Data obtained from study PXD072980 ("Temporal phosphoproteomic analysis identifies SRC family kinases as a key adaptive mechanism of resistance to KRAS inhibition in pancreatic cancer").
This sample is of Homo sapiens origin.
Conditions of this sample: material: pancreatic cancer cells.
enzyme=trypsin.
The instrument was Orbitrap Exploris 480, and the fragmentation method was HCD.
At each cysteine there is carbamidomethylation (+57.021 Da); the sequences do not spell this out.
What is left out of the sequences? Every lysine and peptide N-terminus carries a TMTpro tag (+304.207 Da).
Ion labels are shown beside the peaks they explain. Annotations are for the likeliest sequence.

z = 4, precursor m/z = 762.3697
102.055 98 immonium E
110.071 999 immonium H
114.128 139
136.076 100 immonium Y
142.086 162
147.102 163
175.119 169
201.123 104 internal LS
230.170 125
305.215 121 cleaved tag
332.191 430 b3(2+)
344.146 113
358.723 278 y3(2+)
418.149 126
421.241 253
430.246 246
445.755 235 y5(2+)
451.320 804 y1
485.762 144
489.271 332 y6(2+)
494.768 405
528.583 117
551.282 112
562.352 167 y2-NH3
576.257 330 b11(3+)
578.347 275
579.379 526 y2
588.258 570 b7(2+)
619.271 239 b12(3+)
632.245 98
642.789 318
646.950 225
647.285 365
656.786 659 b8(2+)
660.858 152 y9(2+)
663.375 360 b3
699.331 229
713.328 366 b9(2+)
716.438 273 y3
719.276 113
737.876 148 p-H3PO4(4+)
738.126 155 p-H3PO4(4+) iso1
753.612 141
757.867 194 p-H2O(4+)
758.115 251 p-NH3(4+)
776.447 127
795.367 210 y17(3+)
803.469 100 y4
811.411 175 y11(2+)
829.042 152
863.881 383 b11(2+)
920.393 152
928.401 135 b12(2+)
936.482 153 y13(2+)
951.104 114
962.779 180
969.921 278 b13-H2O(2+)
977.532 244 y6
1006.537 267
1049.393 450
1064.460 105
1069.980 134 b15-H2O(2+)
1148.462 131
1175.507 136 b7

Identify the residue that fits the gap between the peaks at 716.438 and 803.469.
Subtraction gives 87.031, which matches the residue mass of serine (S) (87.032).

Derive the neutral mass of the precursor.
3045.450 Da = 4 × (m/z − 1.00728).

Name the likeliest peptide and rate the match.
SRDPGY[Phospho]DHLWDETLSSSHQK - 99%